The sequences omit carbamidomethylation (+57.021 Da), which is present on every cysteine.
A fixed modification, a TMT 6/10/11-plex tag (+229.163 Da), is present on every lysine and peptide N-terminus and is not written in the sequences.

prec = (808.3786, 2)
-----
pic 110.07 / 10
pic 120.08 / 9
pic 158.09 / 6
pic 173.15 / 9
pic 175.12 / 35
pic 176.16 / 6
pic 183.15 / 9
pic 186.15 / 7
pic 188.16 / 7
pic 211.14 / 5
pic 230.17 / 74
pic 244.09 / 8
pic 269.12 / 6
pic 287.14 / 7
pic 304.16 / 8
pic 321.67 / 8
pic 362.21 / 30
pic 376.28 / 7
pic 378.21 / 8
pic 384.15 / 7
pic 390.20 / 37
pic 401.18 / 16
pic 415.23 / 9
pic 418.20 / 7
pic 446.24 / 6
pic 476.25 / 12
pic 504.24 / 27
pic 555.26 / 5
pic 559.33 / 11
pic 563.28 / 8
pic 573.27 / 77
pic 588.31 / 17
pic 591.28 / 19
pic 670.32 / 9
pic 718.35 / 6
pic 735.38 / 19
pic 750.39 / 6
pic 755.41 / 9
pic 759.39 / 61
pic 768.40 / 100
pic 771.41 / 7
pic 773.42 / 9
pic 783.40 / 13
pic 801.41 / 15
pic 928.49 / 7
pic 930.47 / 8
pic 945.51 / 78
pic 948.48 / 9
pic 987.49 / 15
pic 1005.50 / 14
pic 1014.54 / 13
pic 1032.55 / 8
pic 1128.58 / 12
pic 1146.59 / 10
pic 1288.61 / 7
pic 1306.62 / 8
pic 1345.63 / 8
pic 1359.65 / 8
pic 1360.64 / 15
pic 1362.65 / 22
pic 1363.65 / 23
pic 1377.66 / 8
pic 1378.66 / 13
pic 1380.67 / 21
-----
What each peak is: 120.08 is Imm-F | 158.09 is y1-NH3 | 175.12 is y1 | 183.15 is int(PI-CO) | 211.14 is int(PI) | 230.17 is whole tag | 244.09 is int(NE) | 287.14 is y2-NH3 | 304.16 is y2 | 362.21 is a1 | 390.20 is b1 | 401.18 is y3-NH3 | 415.23 is int(PIFG) | 418.20 is y3 | 476.25 is a2 | 504.24 is b2 | 573.27 is b3-H3PO4 | 588.31 is y5 | 670.32 is b4-H3PO4 | 718.35 is y6-NH3 | 735.38 is y6 | 759.39 is parent-H3PO4++ | 783.40 is b5-H3PO4 | 928.49 is y8-NH3 | 930.47 is b6-H3PO4 | 945.51 is y8 | 987.49 is b7-H3PO4 | 1014.54 is y9-H3PO4 | 1128.58 is y10-H3PO4
Peptide candidates: {"CNS[Phospho]PIFGINER": 0.99}
Elemental formula: C63[13C]4H108N18[15N]O23PS
Share of listed intensity explained: 59%
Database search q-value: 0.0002
Organism: Plasmodium falciparum
Measured neutral mass: 1614.743 Da

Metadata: Species sampled: Plasmodium falciparum 3D7. Conditions of this sample: strain: 3D7 DiCre PP7-HA:loxP; material: schizonts (saponin-lysed parasite pellet); medium: RPMI 1640 with Albumax II in human erythrocytes; extract: SMOAC phosphopeptide enrichment, basic reversed-phase fractionation; tmt channels: vehicle (DMSO) vs rapamycin-induced PP7 disruption, 5 each; fraction: fraction 4. The proteins had been digested by trypsin. MS/MS on Orbitrap Eclipse, fragmentation by HCD.